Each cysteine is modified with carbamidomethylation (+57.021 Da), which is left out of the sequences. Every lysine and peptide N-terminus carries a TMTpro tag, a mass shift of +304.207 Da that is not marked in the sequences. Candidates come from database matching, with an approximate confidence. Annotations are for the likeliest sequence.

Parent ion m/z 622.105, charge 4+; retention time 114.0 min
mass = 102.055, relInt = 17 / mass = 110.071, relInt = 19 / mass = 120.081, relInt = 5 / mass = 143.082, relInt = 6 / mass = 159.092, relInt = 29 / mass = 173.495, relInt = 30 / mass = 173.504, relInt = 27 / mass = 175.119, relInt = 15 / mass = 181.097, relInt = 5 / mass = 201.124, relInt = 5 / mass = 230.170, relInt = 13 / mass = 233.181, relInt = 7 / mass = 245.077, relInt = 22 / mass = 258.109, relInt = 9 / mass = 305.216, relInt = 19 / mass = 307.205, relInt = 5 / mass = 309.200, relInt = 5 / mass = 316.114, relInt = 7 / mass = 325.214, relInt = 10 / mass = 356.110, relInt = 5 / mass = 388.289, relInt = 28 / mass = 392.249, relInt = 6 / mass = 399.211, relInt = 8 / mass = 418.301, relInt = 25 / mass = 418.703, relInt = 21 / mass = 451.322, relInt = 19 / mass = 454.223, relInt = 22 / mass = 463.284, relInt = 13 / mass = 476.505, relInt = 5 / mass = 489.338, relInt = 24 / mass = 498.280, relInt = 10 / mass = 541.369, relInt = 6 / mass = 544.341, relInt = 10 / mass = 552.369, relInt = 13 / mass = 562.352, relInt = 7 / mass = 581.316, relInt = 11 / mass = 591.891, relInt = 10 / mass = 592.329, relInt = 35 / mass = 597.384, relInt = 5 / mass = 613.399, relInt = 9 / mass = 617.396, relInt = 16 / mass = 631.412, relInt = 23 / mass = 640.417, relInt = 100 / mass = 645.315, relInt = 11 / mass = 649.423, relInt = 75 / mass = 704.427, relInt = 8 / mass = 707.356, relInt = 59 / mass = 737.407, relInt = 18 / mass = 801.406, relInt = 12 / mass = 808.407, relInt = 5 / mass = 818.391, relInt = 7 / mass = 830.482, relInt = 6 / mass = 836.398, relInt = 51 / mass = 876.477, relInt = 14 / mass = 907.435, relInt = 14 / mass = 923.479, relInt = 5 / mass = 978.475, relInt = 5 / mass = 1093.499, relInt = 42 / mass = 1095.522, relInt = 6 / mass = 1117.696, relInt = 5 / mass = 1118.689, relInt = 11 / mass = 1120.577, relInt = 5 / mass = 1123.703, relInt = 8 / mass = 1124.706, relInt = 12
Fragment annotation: y1+ at 451.32 | y2+ at 552.37 | y3+ at 649.42 | y3++ at 325.21 | y4++ at 541.37 | y5++ at 591.89 | y6++ at 640.42 | b1+ at 392.25 | b2+ at 463.28 | b3+ at 592.33 | b4+ at 707.36 | b5+ at 836.40 | b6+ at 907.44 | b7+ at 978.48 | b8+ at 1093.50 | y3-H2O+ at 631.41 | b5-H2O+ at 818.39 | a5+ at 808.41 | int. AA at 143.08 | int. ED at 245.08 | int. AAD at 258.11 | int. AED at 316.11 | immonium E at 102.06 | whole tag at 305.22
Proposed peptide: SAEDEAADLPTKPTK
Probability: 0.99
Close rivals: none found
Formula: C90[13C]21H184N20[15N]6O36; Protein match: PEST proteolytic signal-containing nuclear protein (Pcnp, Q6P8I4); Location: 53-67; Organism: Mus musculus; Measured neutral mass: 2484.391 Da; Order taken from the database: none

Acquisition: The sample under study is from Mus musculus. Digestion was done with trypsin. MS instrument: Orbitrap Fusion | fragmentation: HCD.